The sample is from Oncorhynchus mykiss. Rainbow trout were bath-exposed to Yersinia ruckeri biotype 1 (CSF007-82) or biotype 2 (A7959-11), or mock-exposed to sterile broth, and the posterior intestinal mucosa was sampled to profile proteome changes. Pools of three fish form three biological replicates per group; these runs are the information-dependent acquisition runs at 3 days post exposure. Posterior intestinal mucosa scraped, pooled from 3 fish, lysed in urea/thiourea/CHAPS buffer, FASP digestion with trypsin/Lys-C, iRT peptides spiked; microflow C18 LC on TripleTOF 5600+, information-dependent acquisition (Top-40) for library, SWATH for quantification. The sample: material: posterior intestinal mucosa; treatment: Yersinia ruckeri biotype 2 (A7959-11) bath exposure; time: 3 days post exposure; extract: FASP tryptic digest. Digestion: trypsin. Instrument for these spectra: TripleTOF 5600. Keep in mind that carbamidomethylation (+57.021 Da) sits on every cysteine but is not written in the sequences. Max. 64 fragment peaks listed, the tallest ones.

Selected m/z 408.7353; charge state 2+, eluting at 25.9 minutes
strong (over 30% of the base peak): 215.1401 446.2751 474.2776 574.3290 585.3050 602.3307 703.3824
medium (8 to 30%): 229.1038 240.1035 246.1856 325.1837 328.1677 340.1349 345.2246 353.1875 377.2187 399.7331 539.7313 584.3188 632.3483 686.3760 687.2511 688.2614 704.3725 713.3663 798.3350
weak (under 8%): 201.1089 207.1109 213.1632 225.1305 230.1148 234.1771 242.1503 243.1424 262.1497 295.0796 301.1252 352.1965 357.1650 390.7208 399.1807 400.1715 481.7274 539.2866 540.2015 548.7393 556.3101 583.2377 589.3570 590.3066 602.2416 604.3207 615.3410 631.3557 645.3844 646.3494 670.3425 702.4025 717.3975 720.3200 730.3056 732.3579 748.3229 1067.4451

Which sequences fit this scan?
LTQPMVK
Probability: 95%
Next best: n/a

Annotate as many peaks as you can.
{"y2 +VK": 246.1856, "y3 +M": 377.2187, "y4 +P": 474.2776, "y5 +Q": 602.3307, "y6 +T": 703.3824, "y6++": 352.1965, "b2 +LT": 215.1401, "y5-NH3": 585.3050, "b3-H2O": 325.1837, "p-H2O++": 399.7331, "internal PM": 229.1038, "internal TQ": 230.1148, "internal PMV": 328.1677}

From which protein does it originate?
NADH-ubiquinone oxidoreductase 75 kDa subunit, mitochondrial (GSONMT00008887001, A0A060WXA2), residues 330 to 336; it is shared, with other genes numbering 2.

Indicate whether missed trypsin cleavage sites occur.
No.